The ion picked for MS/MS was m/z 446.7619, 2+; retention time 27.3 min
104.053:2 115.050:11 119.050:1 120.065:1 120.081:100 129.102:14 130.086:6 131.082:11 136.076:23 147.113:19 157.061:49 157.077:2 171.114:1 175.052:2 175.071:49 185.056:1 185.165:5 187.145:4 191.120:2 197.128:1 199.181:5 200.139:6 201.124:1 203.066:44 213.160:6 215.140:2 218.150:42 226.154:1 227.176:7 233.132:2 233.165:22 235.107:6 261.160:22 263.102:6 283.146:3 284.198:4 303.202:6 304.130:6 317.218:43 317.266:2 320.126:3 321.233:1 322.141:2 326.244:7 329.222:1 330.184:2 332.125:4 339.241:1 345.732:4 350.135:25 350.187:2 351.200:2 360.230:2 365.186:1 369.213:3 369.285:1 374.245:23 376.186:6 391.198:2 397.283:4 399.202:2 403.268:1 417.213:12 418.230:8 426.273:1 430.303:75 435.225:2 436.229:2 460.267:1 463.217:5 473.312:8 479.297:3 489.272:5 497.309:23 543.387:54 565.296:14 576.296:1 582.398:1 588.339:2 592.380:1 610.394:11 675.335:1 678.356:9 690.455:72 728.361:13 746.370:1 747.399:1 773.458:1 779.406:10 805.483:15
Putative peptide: SDFIIVAK, 0.99
Modified residues: none; Chemical formula: C42H69N9O12; Calculated mass: 891.5066 Da; Intensity explained: 72%; Protein: OmpA/MotB domain protein (Celly_3258, F0RF59); Location: 631-638; Order taken from the database: none
Annotated peaks: {"120.081": "F immonium", "129.102": "y1-H2O", "130.086": "y1-NH3", "147.113": "y1", "171.114": "internal VA", "175.071": "a2", "185.056": "b2-H2O", "185.165": "internal IV-CO", "199.181": "internal II-CO", "200.139": "y2-H2O", "201.124": "y2-NH3", "203.066": "b2", "213.160": "internal IV", "218.150": "y2", "227.176": "internal II", "233.165": "internal FI-CO", "235.107": "internal DF-CO", "261.160": "internal FI", "263.102": "internal DF", "284.198": "internal IVA", "317.218": "y3", "322.141": "a3", "326.244": "internal IIV", "332.125": "b3-H2O", "345.732": "y6++", "350.135": "b3", "374.245": "internal FII", "376.186": "internal DFI", "397.283": "internal IIVA", "430.303": "y4", "435.225": "a4", "463.217": "b4", "473.312": "internal FIIV", "489.272": "internal DFII", "543.387": "y5", "690.455": "y6", "805.483": "y7"}
Further peaks fit a co-eluting peptide: KPISAIYFDGVK (3+, m/z 446.59): b2 226.154, y3 303.202, b3 339.241, y4 418.230, b4 426.273, b5 497.309, y5 565.296, b6 610.394, y6 728.361, b7 773.458

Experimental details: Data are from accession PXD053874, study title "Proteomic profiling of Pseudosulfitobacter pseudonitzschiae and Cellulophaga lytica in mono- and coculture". The study's record names Cellulophaga lytica and Pseudosulfitobacter pseudonitzschiae. Recorded for this sample: material: cells from agar colonies; medium: RMAR agar (1.2% agar). The protease used was trypsin. These are HCD spectra acquired on Orbitrap Exploris 480.